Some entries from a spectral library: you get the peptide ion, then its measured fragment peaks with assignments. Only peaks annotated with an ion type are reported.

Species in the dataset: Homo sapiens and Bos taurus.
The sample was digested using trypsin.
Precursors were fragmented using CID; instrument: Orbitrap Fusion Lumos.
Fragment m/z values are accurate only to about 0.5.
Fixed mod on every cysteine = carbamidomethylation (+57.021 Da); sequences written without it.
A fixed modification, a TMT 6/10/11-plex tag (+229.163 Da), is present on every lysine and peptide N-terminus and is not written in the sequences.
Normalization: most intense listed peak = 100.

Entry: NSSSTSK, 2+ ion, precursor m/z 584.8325
[344.2,68.2] "b1";
[376.3,44.7] "y1";
[431.2,30.7] "b2";
[463.3,39.1] "y2";
[518.3,28.1] "b3";
[564.3,33.4] "y3";
[576.3,100.0] "parent-H2O++";
[651.3,40.9] "y4";
[738.4,66.7] "y5";
[825.4,82.2] "y6"
Estimated confidence: almost certain

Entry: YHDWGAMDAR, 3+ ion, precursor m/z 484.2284
[246.2,52.6] "y2";
[323.2,20.4] "b3++";
[416.3,16.1] "b4++";
[444.6,17.5] "b5++";
[545.8,7.2] "b7++";
[563.3,23.0] "y5";
[603.3,100.0] "b8++";
[620.3,27.8] "y6";
[621.2,7.6] "y6 isotope";
[645.3,12.4] "b3";
[806.4,8.5] "y7";
[831.3,7.2] "b4"
Estimated confidence: almost certain